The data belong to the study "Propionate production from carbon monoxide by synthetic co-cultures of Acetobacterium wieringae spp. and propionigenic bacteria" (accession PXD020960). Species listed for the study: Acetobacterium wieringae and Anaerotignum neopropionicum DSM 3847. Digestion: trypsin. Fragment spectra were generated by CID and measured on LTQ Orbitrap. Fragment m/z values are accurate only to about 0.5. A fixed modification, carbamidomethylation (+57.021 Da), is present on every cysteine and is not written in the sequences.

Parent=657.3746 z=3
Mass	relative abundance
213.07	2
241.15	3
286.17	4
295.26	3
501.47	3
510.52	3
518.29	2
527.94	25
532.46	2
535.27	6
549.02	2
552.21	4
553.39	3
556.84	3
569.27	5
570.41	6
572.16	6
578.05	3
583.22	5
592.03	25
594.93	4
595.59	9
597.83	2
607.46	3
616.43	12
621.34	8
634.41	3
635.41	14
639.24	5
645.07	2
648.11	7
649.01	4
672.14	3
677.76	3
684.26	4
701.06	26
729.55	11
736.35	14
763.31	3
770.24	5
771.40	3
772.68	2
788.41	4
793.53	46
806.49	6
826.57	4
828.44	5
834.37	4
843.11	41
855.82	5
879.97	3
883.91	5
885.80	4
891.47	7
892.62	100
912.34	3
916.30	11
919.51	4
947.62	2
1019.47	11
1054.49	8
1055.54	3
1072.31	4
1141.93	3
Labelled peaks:
* 616.43 = y_6
* 729.55 = y_7
* 828.44 = y_8
* 1054.49 = y_10
* 527.94 = y_10(2+)
* 592.03 = y_11(2+)
* 635.41 = y_12(2+)
* 701.06 = y_13(2+)
* 736.35 = y_14(2+)
* 793.53 = y_15(2+)
* 843.11 = y_16(2+)
* 892.62 = y_17(2+)
* 595.59 = y_17(3+)
* 286.17 = b_3
* 570.41 = b_6
* 788.41 = b_8
* 916.30 = b_9
* 621.34 = b_12(2+)
* 677.76 = b_13(2+)
* 806.49 = b_16(2+)
* 552.21 = b_6-18
* 684.26 = b_7-17
* 1055.54 = y_10 iso1
Best candidate: SVVVNAMSKPEVIDAAVLK (very high)
Calculated mass: 1969.0918 Da
Mass error: +5.2 ppm
Cleavages seen: 12 of 18
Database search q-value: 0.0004
Taxon: Acetobacterium wieringae